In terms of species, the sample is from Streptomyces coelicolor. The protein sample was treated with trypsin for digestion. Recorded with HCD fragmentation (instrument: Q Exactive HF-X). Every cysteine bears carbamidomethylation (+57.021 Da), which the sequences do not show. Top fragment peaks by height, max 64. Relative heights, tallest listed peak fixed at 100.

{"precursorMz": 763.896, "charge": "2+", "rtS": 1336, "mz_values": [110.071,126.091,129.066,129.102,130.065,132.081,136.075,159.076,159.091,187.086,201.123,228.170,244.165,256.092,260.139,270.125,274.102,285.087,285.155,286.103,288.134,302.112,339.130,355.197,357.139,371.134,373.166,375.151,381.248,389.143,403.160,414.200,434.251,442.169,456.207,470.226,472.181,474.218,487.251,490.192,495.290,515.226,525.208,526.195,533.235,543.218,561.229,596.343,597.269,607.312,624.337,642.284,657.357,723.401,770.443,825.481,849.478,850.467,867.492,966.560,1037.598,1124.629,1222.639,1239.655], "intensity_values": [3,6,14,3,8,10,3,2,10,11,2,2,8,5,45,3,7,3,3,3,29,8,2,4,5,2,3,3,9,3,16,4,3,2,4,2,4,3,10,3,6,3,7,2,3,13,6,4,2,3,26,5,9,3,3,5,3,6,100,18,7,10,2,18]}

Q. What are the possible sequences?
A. TWDSAVPLK[Acetyl]NEPK, probability 0.99

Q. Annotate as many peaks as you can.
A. 244.165 (y(2)); 487.251 (y(4)); 657.357 (y(5)); 770.443 (y(6)); 867.492 (y(7)); 434.251 (y(7)²⁺); 966.560 (y(8)); 1037.598 (y(9)); 1124.629 (y(10)); 1239.655 (y(11)); 288.134 (b(2)); 403.160 (b(3)); 490.192 (b(4)); 561.229 (b(5)); 129.102 (y(1)-H2O); 355.197 (y(3)-H2O); 470.226 (y(4)-NH3); 849.478 (y(7)-H2O); 850.467 (y(7)-NH3); 1222.639 (y(11)-NH3); 270.125 (b(2)-H2O); 472.181 (b(4)-H2O); 543.218 (b(5)-H2O); 642.284 (b(6)-H2O); 260.139 (a(2)); 533.235 (a(5)); 159.076 (internal-SA); 256.092 (internal-DSA-H2O); 274.102 (internal-DSA); 285.155 (internal-K[Acetyl]N); 302.112 (internal-WD); 371.134 (internal-WDS-H2O); 381.248 (internal-PLK[Acetyl]); 389.143 (internal-WDS); 414.200 (internal-K[Acetyl]NE); 495.290 (internal-PLK[Acetyl]N); 624.337 (internal-PLK[Acetyl]NE); 126.091 (immonium K(ac)-NH3); 159.091 (immonium W)